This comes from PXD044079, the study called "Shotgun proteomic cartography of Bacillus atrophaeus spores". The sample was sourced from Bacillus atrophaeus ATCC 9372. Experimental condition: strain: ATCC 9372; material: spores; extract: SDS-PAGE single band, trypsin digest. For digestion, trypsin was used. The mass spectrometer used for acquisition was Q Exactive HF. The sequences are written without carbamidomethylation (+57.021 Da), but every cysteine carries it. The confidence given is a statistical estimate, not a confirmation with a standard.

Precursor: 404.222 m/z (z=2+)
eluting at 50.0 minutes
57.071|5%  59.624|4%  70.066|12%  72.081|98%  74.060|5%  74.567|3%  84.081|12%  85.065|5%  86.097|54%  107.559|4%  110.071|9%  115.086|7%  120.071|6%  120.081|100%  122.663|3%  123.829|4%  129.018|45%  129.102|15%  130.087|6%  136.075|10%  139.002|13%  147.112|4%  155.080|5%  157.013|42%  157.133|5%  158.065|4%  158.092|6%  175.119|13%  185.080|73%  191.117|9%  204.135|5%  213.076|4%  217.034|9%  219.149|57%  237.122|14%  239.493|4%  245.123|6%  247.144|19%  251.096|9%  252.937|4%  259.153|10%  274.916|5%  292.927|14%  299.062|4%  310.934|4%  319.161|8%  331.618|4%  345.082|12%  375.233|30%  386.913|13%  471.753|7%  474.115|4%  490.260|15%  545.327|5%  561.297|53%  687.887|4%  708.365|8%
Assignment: VFADISR (confidence 99%)
PTMs: none
Chemical formula: C36H58N10O11
Calculated mass: 806.4287 Da
Matched intensity: 52%
Cleavages seen: 5 of 6
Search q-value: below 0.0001
Protein match: Glutamate-1-semialdehyde 2,1-aminomutase (hemL, A0ABM5LZJ0)
Taxon: Bacillus atrophaeus
Order taken from the database: I5-S6
Fragment annotation:
120.081: F immonium
72.081: V immonium
219.149: a2+
86.097: L/I immonium
561.297: y5+
375.233: y3+
247.144: b2+
490.260: y4+
237.122: y4-NH3++
175.119: y1+
708.365: y6+
245.123: y2-NH3+
158.092: y1-NH3+